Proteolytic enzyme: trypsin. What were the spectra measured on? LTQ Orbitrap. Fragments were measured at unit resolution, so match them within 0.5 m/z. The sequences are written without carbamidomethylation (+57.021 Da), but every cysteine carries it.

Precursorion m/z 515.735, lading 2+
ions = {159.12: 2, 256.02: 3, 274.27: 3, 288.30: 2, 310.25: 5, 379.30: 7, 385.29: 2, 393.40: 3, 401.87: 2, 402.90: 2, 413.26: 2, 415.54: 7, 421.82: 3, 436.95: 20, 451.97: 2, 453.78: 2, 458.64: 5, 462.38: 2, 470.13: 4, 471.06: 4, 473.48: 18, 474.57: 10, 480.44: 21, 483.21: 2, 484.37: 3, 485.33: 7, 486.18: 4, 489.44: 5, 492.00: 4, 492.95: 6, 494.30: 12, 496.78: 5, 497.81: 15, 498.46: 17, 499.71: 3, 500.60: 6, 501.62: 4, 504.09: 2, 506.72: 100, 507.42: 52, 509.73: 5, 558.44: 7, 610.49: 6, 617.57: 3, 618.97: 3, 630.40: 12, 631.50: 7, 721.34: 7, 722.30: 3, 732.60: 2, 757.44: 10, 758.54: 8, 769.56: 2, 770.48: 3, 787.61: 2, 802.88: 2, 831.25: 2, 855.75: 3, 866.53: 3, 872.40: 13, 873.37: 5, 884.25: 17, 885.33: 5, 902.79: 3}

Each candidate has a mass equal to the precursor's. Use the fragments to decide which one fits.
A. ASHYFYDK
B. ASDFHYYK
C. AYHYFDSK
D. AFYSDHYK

B, peptide ASDFHYYK. Matches (b and y ions) = 7 for A, 13 for B, 2 for C and 4 for D.

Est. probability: 99%
Marked peaks:
y_2: 310.25
y_3: 473.48
y_4: 610.49
y_5: 757.44
y_6: 872.40
y_6^2: 436.95
y_7^2: 480.44
b_2: 159.12
b_3: 274.27
b_5: 558.44
b_6: 721.34
b_7: 884.25
b_3-H2O: 256.02
b_7-H2O: 866.53
precursor-H2O^2: 506.72
b_6 isotope: 722.30
y_6 isotope: 873.37
b_7 isotope: 885.33